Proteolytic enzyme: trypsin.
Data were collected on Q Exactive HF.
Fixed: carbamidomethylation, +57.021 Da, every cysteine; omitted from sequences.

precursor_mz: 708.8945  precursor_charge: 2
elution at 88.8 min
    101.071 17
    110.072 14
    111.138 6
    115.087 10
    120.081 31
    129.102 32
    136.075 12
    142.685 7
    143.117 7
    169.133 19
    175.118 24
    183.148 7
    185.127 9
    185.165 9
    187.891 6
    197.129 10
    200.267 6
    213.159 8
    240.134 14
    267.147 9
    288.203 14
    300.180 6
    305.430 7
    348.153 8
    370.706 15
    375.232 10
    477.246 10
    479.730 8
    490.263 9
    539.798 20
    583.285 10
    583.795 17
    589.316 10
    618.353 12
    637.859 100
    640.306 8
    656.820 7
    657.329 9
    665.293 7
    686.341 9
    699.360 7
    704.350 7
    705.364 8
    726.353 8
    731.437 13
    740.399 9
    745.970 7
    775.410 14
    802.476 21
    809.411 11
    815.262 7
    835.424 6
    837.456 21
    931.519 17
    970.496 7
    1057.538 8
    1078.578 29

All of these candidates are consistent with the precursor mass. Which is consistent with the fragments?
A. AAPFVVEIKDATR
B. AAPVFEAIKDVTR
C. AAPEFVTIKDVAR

B - AAPVFEAIKDVTR.

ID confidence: 99%
Peaks accounted for:
- 115.087: a2+
- 120.081: imm F
- 169.133: internal PV-CO
- 175.118: y1+
- 185.127: internal AI
- 197.129: internal PV
- 240.134: b3+
- 348.153: internal FEA
- 375.232: y3+
- 490.263: y4+
- 539.798: y9++
- 618.353: y5+
- 637.859: y11++
- 686.341: b7+
- 731.437: y6+
- 802.476: y7+
- 931.519: y8+
- 1078.578: y9+